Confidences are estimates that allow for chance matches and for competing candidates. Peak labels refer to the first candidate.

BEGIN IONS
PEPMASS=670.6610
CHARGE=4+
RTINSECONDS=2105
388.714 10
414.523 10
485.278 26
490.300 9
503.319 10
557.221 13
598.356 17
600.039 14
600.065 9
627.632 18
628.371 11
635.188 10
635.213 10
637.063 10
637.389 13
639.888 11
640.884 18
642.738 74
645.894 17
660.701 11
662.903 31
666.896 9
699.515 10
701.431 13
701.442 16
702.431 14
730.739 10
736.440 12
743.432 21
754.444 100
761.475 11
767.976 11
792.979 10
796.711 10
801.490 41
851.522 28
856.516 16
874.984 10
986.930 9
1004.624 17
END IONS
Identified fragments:
  1004.624 y8
  701.431 y12++
  801.490 y14++
  642.738 y17+++
  761.475 y20+++
  645.894 y23++++
  754.444 b7
  490.300 b9++
  639.888 b12++
  792.979 y14-NH3++
  736.440 b7-H2O
  666.896 b13-NH3++
Sequence: VGQLLKDPKVSLAVLNPYIKRTVK, probability 90%
Modified residues: none
Chemical formula: C124H215N33O32
Calculated mass: 2678.6211 Da
Explained intensity: 45%
Cleavages seen: 7 of 23
Protein: ATP synthase peripheral stalk subunit OSCP, mitochondrial (Atp5po, Q9DB20)
Location: 65-88
Species: Mus musculus
Precursor neutral mass: 2678.615 Da
Residues the ladder does not order: G2-L4, L5-D7, P8-K9, S11-L12, A13-N16, P17-K24

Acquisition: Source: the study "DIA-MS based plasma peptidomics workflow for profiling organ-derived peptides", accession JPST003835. Species: Mus musculus. Recorded for this sample: material: liver; extract: endogenous peptide extract. These are peptides measured without any protease digest. The instrument was timsTOF HT.